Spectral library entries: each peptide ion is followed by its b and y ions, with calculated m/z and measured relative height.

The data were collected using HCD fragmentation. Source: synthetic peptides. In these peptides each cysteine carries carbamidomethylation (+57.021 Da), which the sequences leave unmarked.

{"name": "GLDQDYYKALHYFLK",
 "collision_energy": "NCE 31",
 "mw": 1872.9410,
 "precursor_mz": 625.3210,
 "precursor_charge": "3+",
 "ions": {"1460.757": [20, "y11"], "1345.730": [10, "y10"], "1182.667": [70, "y9"], "1167.568": [10, "b10"], "1054.484": [40, "b9"], "1019.604": [100, "y8"], "891.509": [180, "y7"], "852.425": [999, "y13++"], "820.472": [80, "y6"], "807.883": [20, "b13++"], "794.912": [240, "y12++"], "734.349": [20, "b12++"], "730.882": [280, "y11++"], "707.388": [160, "y5"], "692.289": [10, "b6"], "673.369": [160, "y10++"], "652.817": [20, "b11++"], "591.837": [80, "y9++"], "570.329": [130, "y4"], "510.305": [50, "y8++"], "446.258": [30, "y7++"], "414.198": [10, "b4"], "407.265": [120, "y3"], "354.197": [50, "y5++"], "286.140": [100, "b3"], "260.197": [130, "y2"], "171.113": [360, "b2"], "147.113": [140, "y1"]}}

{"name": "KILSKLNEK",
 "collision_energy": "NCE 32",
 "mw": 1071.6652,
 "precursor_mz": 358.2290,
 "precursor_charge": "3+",
 "ions": {"831.493": [357, "y7"], "718.409": [999, "y6"], "631.377": [214, "y5"], "503.282": [285, "y4"], "472.792": [143, "y8++"], "416.250": [357, "y7++"], "390.198": [143, "y3"], "359.708": [285, "y6++"], "355.270": [214, "b3"], "242.186": [642, "b2"], "147.113": [71, "y1"]}}

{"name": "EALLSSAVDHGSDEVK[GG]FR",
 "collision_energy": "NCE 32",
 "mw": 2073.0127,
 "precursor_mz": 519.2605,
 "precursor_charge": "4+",
 "ions": {"1188.576": [70, "y9"], "1051.517": [330, "y8"], "994.495": [140, "y7"], "937.474": [40, "y16++"], "907.463": [70, "y6"], "880.932": [160, "y15++"], "824.390": [999, "y14++"], "792.436": [150, "y5"], "780.874": [739, "y13++"], "737.358": [959, "y12++"], "701.839": [330, "y11++"], "663.394": [220, "y4"], "652.305": [320, "y10++"], "594.791": [450, "y9++"], "564.325": [909, "y3"], "549.929": [30, "y14+++"], "512.259": [30, "b10++"], "427.255": [40, "b4"], "332.200": [100, "y4++"], "322.187": [509, "y2"], "314.171": [170, "b3"], "282.666": [40, "y3++"], "201.087": [360, "b2"], "175.119": [190, "y1"]}}

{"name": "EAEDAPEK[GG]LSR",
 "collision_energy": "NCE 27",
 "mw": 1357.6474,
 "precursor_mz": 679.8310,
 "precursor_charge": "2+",
 "ions": {"1158.575": [80, "y9"], "1029.532": [200, "y8"], "984.427": [10, "b8"], "914.505": [200, "y7"], "843.468": [999, "y6"], "746.416": [40, "y5"], "617.373": [60, "y4"], "615.310": [40, "y10++"], "579.791": [90, "y9++"], "516.194": [90, "b5"], "515.270": [30, "y8++"], "457.756": [100, "y7++"], "445.157": [70, "b4"], "422.238": [240, "y6++"], "375.235": [80, "y3"], "330.130": [30, "b3"], "262.151": [90, "y2"], "201.087": [80, "b2"], "175.119": [30, "y1"]}}

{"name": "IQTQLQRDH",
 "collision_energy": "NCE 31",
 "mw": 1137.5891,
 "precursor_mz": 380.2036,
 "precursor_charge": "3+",
 "ions": {"897.454": [102, "y7"], "796.406": [307, "y6"], "668.347": [999, "y5"], "555.263": [818, "y4"], "513.260": [170, "y8++"], "471.256": [34, "b4"], "449.230": [534, "y7++"], "427.205": [454, "y3"], "398.707": [170, "y6++"], "343.198": [68, "b3"], "334.677": [204, "y5++"], "278.135": [45, "y4++"], "271.104": [159, "y2"], "242.150": [238, "b2"], "156.077": [624, "y1"]}}

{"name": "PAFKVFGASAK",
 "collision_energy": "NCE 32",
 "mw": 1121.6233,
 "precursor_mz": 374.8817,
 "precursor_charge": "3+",
 "ions": {"954.541": [10, "y9"], "905.488": [10, "b9"], "818.456": [20, "b8"], "807.472": [210, "y8"], "747.419": [10, "b7"], "679.377": [599, "y7"], "580.309": [999, "y6"], "543.329": [70, "b5"], "513.293": [40, "y10++"], "477.774": [50, "y9++"], "444.261": [130, "b4"], "433.241": [939, "y5"], "404.240": [160, "y8++"], "376.219": [200, "y4"], "340.192": [10, "y7++"], "316.166": [270, "b3"], "305.182": [470, "y3"], "290.658": [30, "y6++"], "272.168": [50, "b5++"], "222.634": [30, "b4++"], "218.150": [320, "y2"], "169.097": [559, "b2"], "147.113": [500, "y1"]}}

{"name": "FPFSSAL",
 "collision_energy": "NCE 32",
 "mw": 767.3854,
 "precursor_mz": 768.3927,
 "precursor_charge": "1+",
 "ions": {"637.298": [100, "b6"], "621.324": [350, "y6"], "566.261": [130, "b5"], "479.229": [380, "b4"], "392.197": [360, "b3"], "377.203": [50, "y4"], "245.128": [999, "b2"], "203.139": [70, "y2"], "132.102": [20, "y1"]}}

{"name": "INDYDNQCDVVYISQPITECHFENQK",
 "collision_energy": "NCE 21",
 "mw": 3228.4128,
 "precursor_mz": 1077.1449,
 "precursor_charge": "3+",
 "ions": {"1827.785": [40, "b15"], "1730.817": [20, "y14"], "1617.733": [70, "y13"], "1612.695": [80, "b13"], "1558.672": [20, "y25++"], "1530.701": [20, "y12"], "1501.650": [160, "y24++"], "1499.611": [100, "b12"], "1444.137": [90, "y23++"], "1402.642": [340, "y11"], "1362.605": [170, "y22++"], "1336.547": [190, "b11"], "1305.589": [390, "y10"], "1305.092": [150, "y21++"], "1248.070": [90, "y20++"], "1237.479": [110, "b10"], "1192.505": [110, "y9"], "1184.041": [330, "y19++"], "1138.411": [50, "b9"], "1104.026": [130, "y18++"], "1091.458": [60, "y8"], "1046.512": [110, "y17++"], "1023.384": [40, "b8"], "996.978": [330, "y16++"], "962.415": [60, "y7"], "947.444": [699, "y15++"], "865.912": [390, "y14++"], "863.353": [130, "b7"], "809.370": [869, "y13++"], "802.384": [40, "y6"], "765.854": [130, "y12++"], "735.294": [100, "b6"], "701.825": [999, "y11++"], "665.325": [40, "y5"], "621.251": [190, "b5"], "596.756": [130, "y9++"], "546.232": [30, "y8++"], "518.257": [50, "y4"], "506.225": [130, "b4"], "481.711": [40, "y7++"], "401.696": [10, "y6++"], "389.214": [70, "y3"], "343.161": [330, "b3"], "275.171": [20, "y2"], "228.134": [240, "b2"], "147.113": [30, "y1"]}}

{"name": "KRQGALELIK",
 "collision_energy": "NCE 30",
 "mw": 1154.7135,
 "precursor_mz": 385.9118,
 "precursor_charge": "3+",
 "ions": {"896.531": [355, "b8"], "783.447": [533, "b7"], "743.466": [44, "y7"], "654.405": [155, "b6"], "615.408": [289, "y5"], "541.320": [200, "b5"], "514.317": [289, "y9++"], "502.324": [488, "y4"], "470.283": [67, "b4"], "448.769": [444, "b8++"], "413.262": [67, "b3"], "392.227": [711, "b7++"], "373.281": [311, "y3"], "372.237": [44, "y7++"], "327.706": [266, "b6++"], "308.207": [67, "y5++"], "285.203": [44, "b2"], "271.164": [133, "b5++"], "260.197": [444, "y2"], "187.144": [89, "y3++"], "147.113": [999, "y1"]}}

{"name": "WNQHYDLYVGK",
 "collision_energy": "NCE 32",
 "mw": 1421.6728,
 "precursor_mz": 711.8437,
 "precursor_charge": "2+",
 "ions": {"1276.575": [20, "b10"], "1236.601": [40, "y10"], "1219.553": [90, "b9"], "1122.558": [50, "y9"], "1120.485": [270, "b8"], "994.499": [230, "y8"], "957.421": [250, "b7"], "857.440": [240, "y7"], "844.337": [160, "b6"], "729.310": [80, "b5"], "694.377": [120, "y6"], "618.804": [150, "y10++"], "610.280": [50, "b9++"], "579.350": [140, "y5"], "566.247": [110, "b4"], "561.783": [30, "y9++"], "560.746": [10, "b8++"], "497.753": [110, "y8++"], "479.214": [20, "b7++"], "466.266": [150, "y4"], "429.188": [100, "b3"], "422.672": [10, "b6++"], "303.203": [410, "y3"], "301.130": [220, "b2"], "204.134": [999, "y2"], "147.113": [230, "y1"]}}

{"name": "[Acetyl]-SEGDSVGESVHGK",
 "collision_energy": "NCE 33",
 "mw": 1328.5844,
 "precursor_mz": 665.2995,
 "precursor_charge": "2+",
 "ions": {"1071.506": [270, "y11"], "1014.485": [90, "y10"], "899.458": [310, "y9"], "812.426": [280, "y8"], "713.358": [999, "y7"], "656.336": [230, "y6"], "527.294": [220, "y5"], "518.173": [150, "b5"], "440.262": [70, "y4"], "431.141": [110, "b4"], "341.193": [559, "y3"], "316.114": [150, "b3"], "259.092": [230, "b2"], "204.134": [220, "y2"], "130.050": [210, "b1"]}}

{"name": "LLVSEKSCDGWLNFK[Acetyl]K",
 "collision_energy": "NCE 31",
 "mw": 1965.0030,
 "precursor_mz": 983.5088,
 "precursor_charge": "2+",
 "ions": {"1640.774": [80, "y13"], "1424.699": [180, "y11"], "1296.604": [370, "y10"], "1275.604": [90, "b11"], "1209.572": [90, "y9"], "1032.503": [160, "b9"], "934.515": [380, "y7"], "870.425": [60, "y14++"], "820.891": [200, "y13++"], "757.445": [70, "b7"], "712.853": [180, "y11++"], "691.414": [280, "y5"], "578.330": [519, "y4"], "464.287": [310, "y3"], "326.244": [190, "b3"], "317.218": [779, "y2"], "227.175": [999, "b2"], "147.113": [110, "y1"]}}

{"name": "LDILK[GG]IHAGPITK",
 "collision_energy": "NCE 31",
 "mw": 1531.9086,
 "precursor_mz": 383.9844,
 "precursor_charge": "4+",
 "ions": {"836.499": [509, "y8"], "723.415": [659, "y7"], "596.364": [999, "y10++"], "586.356": [579, "y6"], "539.822": [599, "y9++"], "538.317": [30, "b9++"], "515.319": [420, "y5"], "509.806": [90, "b8++"], "458.297": [180, "y4"], "455.286": [40, "b4"], "429.259": [20, "b11+++"], "418.753": [220, "y8++"], "397.912": [50, "y10+++"], "362.211": [280, "y7++"], "361.245": [100, "y3"], "342.202": [210, "b3"], "340.206": [20, "b8+++"], "248.160": [819, "y2"], "229.652": [70, "y4++"], "229.118": [749, "b2"], "147.113": [450, "y1"]}}

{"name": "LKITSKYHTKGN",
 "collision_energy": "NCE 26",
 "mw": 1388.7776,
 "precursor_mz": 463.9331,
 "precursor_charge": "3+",
 "ions": {"1035.522": [20, "y9"], "934.474": [50, "y8"], "847.442": [10, "y7"], "719.347": [50, "y6"], "671.445": [20, "b6"], "638.854": [170, "y11++"], "574.807": [999, "y10++"], "556.284": [40, "y5"], "518.265": [330, "y9++"], "467.741": [80, "y8++"], "424.225": [30, "y7++"], "419.225": [50, "y4"], "360.177": [20, "y6++"], "355.270": [50, "b3"], "318.177": [20, "y3"], "278.646": [30, "y5++"], "242.186": [150, "b2"], "190.082": [10, "y2"], "133.061": [20, "y1"]}}